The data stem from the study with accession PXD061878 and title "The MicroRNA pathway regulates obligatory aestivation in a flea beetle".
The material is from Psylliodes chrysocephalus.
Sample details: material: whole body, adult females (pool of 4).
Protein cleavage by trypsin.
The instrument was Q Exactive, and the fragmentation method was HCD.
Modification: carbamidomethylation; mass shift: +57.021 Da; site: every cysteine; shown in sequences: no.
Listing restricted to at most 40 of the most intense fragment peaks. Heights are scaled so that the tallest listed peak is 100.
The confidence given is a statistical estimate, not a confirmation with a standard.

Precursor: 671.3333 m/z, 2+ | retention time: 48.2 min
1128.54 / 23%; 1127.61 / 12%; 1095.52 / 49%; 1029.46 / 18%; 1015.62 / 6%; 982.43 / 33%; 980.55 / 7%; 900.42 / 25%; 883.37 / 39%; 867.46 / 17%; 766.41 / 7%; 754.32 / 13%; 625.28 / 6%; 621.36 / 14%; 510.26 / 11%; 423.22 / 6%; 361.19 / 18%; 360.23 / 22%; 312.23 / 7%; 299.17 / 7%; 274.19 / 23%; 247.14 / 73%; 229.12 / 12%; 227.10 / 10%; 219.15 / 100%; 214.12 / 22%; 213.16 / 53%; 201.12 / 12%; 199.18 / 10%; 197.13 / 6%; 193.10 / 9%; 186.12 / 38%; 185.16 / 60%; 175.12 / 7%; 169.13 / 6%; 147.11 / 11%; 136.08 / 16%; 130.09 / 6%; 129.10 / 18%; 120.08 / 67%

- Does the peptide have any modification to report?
  No, nothing to report.

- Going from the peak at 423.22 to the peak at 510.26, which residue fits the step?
  The gap amounts to 87.04; the matching residue is serine (S) at residue mass 87.03.

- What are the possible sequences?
  FVLVEEDSFEK
Posterior probability: 0.99

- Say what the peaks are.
  147.11: y1
423.22: y3
510.26: y4
625.28: y5
754.32: y6
883.37: y7
982.43: y8
1095.52: y9
247.14: b2
360.23: b3
129.10: y1-H2O
130.09: y1-NH3
219.15: a2
185.16: int(VL-CO)
201.12: int(VE-CO)
213.16: int(VL)
229.12: int(VE)
312.23: int(VLV)
120.08: F immonium

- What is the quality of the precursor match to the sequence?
  The calculated m/z equals 671.3323; accordingly, the error equals +1.5 ppm.

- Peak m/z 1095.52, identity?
  That's y9 at m/z 1095.52, in other words the last 9 residues (LVEEDSFEK), charge 1+.

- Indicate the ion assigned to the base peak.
  The ion a2 gives the peak at m/z 219.15; it corresponds to the first 2 residues (FV), charge 1+, minus CO.